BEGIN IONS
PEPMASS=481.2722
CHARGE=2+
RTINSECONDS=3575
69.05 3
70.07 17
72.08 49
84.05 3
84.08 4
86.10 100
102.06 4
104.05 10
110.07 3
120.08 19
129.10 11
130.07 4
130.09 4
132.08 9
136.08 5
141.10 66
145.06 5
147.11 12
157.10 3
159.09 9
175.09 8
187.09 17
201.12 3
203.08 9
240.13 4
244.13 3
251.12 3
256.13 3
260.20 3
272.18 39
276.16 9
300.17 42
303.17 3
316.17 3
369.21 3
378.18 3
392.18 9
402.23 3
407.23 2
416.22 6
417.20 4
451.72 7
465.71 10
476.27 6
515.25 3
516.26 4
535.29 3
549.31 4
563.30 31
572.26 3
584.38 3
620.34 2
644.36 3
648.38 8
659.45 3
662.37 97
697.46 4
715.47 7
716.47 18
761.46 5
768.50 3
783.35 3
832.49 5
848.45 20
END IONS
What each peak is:
86.10,imm(L/I)
662.37,y6
72.08,imm(V)
300.17,b2
272.18,a2
563.30,y5
848.45,y7
147.11,y1
129.10,y1-H2O
159.09,imm(W)
276.16,y2
416.22,y7-NH3++
476.27,y4
417.20,int SSLE
84.08,imm(K-NH3)
102.06,imm(E)
130.09,y1-NH3
644.36,y6-H2O
84.05,imm(E-H2O)
201.12,int SL
Top candidate: LWVSSLEK, probability 0.99
Elemental formula: C45H72N10O13 | Matched intensity: 59% | Cleavages seen: 6 of 7 | Source protein: Cyclic AMP-dependent transcription factor ATF-7 (ATF7, P17544) | Location: 355-362 | Observed mass: 960.530 Da | Residues the ladder does not order: S5-L6

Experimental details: The biological source of the sample is Homo sapiens. Sample details: strain: U2OS; treatment: hydroxyurea; time: 2 h; extract: His10-SUMO-2 conjugate purification (denaturing). Enzyme used for proteolysis: trypsin. Tandem mass spectra were obtained by HCD.